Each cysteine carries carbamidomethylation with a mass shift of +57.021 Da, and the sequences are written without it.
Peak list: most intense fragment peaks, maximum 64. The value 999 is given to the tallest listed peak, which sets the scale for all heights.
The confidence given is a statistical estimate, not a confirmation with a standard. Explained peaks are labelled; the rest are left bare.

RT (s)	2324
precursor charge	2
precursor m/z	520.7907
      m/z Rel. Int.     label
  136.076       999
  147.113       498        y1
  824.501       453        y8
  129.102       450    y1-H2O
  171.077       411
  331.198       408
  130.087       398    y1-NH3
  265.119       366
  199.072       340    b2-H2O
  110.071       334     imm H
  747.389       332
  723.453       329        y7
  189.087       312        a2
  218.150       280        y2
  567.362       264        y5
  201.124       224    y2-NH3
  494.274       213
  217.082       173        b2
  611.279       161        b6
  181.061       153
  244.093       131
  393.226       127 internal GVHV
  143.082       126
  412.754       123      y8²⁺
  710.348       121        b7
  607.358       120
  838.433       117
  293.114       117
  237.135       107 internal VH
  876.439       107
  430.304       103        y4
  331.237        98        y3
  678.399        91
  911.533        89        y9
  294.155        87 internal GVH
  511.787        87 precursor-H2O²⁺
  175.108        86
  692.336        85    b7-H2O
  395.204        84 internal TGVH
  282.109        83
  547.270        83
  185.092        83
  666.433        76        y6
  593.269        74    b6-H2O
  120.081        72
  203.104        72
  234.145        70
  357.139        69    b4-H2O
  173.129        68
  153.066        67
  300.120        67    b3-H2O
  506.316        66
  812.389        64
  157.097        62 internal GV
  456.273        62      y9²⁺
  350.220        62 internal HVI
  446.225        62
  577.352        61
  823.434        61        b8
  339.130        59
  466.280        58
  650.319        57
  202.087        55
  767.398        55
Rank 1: (+42.01)-SSTGVHVIAK, 85%
Modifications: acetylation on the N-terminus
Formula: C45H77N13O15
Error: +0.6 ppm
Share of listed intensity explained: 54%
Cleavages seen: 9 of 9
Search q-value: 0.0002

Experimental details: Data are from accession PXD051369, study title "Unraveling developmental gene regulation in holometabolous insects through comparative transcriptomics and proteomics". This one is from Bombyx mori. Enzyme: trypsin. Acquisition: HCD on Orbitrap Exploris 480.